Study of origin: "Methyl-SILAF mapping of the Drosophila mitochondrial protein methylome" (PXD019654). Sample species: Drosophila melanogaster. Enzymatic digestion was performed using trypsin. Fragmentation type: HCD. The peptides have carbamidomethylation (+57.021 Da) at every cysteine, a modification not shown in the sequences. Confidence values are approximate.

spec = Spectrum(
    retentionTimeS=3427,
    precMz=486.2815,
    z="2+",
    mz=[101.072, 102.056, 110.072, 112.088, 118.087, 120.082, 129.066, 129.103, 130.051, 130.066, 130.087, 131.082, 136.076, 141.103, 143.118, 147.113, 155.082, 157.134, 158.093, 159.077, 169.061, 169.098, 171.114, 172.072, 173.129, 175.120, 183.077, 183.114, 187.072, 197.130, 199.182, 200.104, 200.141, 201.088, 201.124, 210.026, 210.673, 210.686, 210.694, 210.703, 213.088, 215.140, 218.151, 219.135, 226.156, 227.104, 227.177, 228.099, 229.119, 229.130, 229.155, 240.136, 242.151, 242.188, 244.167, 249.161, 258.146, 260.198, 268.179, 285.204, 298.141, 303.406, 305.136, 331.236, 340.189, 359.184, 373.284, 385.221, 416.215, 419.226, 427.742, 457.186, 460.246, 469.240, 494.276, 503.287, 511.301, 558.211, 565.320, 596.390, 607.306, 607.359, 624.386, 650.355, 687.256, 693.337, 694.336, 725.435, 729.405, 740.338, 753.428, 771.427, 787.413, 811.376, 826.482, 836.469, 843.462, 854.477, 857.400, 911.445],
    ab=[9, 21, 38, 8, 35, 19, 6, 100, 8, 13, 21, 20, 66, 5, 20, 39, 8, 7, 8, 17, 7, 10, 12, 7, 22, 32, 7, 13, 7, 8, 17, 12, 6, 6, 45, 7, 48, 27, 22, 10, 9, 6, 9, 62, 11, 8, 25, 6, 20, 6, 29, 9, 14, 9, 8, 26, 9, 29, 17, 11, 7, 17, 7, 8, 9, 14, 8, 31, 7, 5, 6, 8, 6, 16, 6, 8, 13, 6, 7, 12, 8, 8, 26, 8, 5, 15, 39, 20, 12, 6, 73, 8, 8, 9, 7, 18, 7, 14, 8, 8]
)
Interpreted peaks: 118.087 -> y1, 219.135 -> y2, 843.462 -> y7, 285.204 -> b2, 511.301 -> b4, 624.386 -> b5, 753.428 -> b6, 854.477 -> b7, 427.742 -> b7++, 201.124 -> y2-H2O, 268.179 -> b2-NH3, 494.276 -> b4-NH3, 607.359 -> b5-NH3, 836.469 -> b7-H2O, 419.226 -> b7-NH3++, 596.390 -> a5, 725.435 -> a6, 826.482 -> a7, 340.189 -> internal PEL, 102.056 -> Imm-E, 112.088 -> Imm-R-NH3
Peptide candidates:
* KRPELETV [99%]
Molecular formula: C42H74N12O14 | Theoretical neutral mass: 970.5447 Da | Bonds covered: 6 of 7 | From protein: Sideroflexin-1-3 (Sfxn1-3, Q9VN13) | Protein positions: 308-315 | Protein's organism: Drosophila melanogaster | Measured neutral mass: 970.548 Da